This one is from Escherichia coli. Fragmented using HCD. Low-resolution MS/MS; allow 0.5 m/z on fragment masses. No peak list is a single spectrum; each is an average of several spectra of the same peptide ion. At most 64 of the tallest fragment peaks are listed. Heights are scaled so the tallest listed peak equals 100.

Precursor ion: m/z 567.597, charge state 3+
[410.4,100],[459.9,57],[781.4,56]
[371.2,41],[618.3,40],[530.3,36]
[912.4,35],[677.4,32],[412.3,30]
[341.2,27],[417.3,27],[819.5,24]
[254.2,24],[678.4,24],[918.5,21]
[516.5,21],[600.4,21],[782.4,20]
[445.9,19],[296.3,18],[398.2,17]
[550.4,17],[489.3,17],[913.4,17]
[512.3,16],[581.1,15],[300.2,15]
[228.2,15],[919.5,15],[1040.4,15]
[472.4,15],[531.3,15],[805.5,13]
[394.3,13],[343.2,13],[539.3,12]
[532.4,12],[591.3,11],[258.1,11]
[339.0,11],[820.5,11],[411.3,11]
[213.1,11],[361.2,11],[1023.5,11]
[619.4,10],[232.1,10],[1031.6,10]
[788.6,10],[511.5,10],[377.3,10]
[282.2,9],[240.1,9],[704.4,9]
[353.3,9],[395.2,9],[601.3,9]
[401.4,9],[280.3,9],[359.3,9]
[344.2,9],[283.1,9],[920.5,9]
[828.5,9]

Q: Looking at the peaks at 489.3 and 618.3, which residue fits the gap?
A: The step is 129.0; glutamate (E) has residue mass 129.0 and matches it.

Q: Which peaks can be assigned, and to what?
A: b2 at 213.1 | y2-H2O at 343.2 | y2 at 361.2 | y3 at 489.3 | b5 at 530.3 | b5 M+1 at 531.3 | y4 at 618.3 | y4 M+1 at 619.4 | y5 at 781.4 | y5 M+1 at 782.4 | y6 at 912.4 | y6 M+1 at 913.4 | y7 at 1040.4

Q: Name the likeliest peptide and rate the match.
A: VLDTTMQMYEQWR
Probability: 0.99